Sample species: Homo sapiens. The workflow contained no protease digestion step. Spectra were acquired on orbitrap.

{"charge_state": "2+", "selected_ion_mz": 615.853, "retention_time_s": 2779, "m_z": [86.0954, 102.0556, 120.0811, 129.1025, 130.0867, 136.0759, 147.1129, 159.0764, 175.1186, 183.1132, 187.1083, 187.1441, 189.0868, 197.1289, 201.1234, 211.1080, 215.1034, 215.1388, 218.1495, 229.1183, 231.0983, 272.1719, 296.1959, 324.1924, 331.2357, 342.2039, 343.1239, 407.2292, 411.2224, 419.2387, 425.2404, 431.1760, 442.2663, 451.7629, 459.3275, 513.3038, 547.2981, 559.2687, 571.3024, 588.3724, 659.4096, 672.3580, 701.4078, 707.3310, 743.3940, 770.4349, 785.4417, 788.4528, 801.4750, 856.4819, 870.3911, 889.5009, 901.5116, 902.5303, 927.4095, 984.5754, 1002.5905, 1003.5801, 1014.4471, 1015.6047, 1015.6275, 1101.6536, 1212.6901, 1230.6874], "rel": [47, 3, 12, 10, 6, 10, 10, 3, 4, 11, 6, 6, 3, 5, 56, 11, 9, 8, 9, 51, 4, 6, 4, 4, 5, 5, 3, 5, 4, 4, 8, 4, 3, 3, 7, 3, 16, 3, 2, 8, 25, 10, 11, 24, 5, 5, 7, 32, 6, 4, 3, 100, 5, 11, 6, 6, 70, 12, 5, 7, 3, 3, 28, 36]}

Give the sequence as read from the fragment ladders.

Precursor (2+) at m/z 615.853: neutral mass 1229.691 Da.

Take water plus a proton (19.018) as the start and read the y series from the C-terminus:
y1 147.1129: +128.0951 = K
y2 218.1495: +71.0366 = A
y3 331.2357: +113.0862 = L/I
y4 459.3275: +128.0918 = K
y5 588.3724: +129.0449 = E
y6 659.4096: +71.0372 = A
y7 788.4528: +129.0432 = E
y8 889.5009: +101.0481 = T
y9 1002.5905: +113.0896 = L/I
y10 1101.6536: +99.0631 = V
MH+ - last y ion: 129.05 = E

The b-ion series, read from the N-terminus, with a start of 1.007 (one proton):
b2 229.1183: +228.1110 = a gap that fits D + L/I, or E + V, or M + P (order open)
b3 342.2039: +113.0856 = L/I

We match the spectrum to EVITEAEKIAK, calculated mass 1229.687 Da. The mass differences alone cannot distinguish L from I.

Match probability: 0.99
Annotation: 889.5009 y8 | 1002.5905 y9 | 201.1234 a2 | 229.1183 b2 | 86.0954 L/I immonium | 788.4528 y7 | 659.4096 y6 | 211.1080 b2-H2O | 129.1025 y1-H2O | 147.1129 y1 | 218.1495 y2 | 215.1388 int(IT) | 425.2404 b4-H2O | 588.3724 y5 | 459.3275 y4 | 187.1441 int(IT-CO) | 130.0867 y1-NH3 | 984.5754 y9-H2O | 770.4349 y7-H2O | 342.2039 b3 | 197.1289 int(IT-H2O) | 331.2357 y3 | 324.1924 b3-H2O | 231.0983 int(TE) | 431.1760 int(TEAE) | 1101.6536 y10 | 442.2663 int(AEKI) | 102.0556 a1